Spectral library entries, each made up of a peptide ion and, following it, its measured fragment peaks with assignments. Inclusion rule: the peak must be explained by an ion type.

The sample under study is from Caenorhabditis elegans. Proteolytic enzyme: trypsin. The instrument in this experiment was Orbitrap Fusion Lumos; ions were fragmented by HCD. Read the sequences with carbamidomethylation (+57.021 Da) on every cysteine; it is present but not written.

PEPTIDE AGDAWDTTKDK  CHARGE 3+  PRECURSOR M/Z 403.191
129.066|23 <b2>
129.103|55 <y1-H2O>
130.087|14 <y1-NH3>
147.114|27 <y1>
159.092|78 <imm W>
244.096|33 <b3>
262.142|27 <y2>
390.238|19 <y3>
491.284|29 <y4>
592.330|41 <y5>
707.358|100 <y6>
893.445|28 <y7>
P(correct): 0.99

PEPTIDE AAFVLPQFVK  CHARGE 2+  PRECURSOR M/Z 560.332
120.081|42 <imm F>
129.103|8 <y1-H2O>
143.082|7 <b2>
147.113|11 <y1>
211.145|7 <int LP>
219.113|7 <int AF>
219.150|24 <int FV-CO>
226.120|10 <int PQ>
247.146|17 <int FV>
290.151|37 <b3>
309.686|7 <y5++>
361.226|11 <a4>
373.191|18 <int PQF>
389.220|14 <b4>
393.252|13 <y3>
472.259|18 <int PQFV>
521.312|5 <y4>
618.364|100 <y5>
731.448|73 <y6>
830.516|43 <y7>
977.585|15 <y8>
P(correct): 0.99

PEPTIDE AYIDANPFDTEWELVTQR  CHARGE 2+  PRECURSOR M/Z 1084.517
136.076|8 <imm Y>
175.119|8 <y1>
207.114|18 <a2>
229.118|5 <int ID>
235.109|26 <b2>
348.192|6 <b3>
360.158|6 <int PFD>
404.227|23 <y3>
463.220|9 <b4>
503.296|7 <y4>
616.382|19 <y5>
648.295|7 <b6>
745.425|10 <y6>
931.501|14 <y7>
1060.536|6 <y8>
1161.592|28 <y9>
1276.619|13 <y10>
1423.671|9 <y11>
1520.744|100 <y12>
1634.780|13 <y13>
1635.782|19 <y13 iso1>
1705.805|6 <y14>
P(correct): 0.99

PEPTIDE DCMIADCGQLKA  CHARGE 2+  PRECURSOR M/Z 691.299
218.151|18 <y2>
242.187|9 <int LK>
248.073|11 <a2>
276.066|100 <b2>
407.108|38 <b3>
431.197|11 <int MIAD>
516.314|13 <y5>
676.349|21 <y6>
791.383|19 <y7>
862.413|71 <y8>
975.494|42 <y9>
1106.534|20 <y10>
P(correct): 0.99

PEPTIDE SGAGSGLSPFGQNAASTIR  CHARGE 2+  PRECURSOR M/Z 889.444
175.120|5 <y1>
258.145|4 <int SGL>
342.140|4 <b5-H2O>
512.249|5 <b7-H2O>
547.319|5 <y5>
732.402|5 <y7>
860.464|6 <y8>
917.484|20 <y9>
1064.553|5 <y10>
1161.604|100 <y11>
1248.639|58 <y12>
1284.611|6 <b15-H2O>
1361.722|9 <y13>
1418.739|12 <y14>
P(correct): 0.99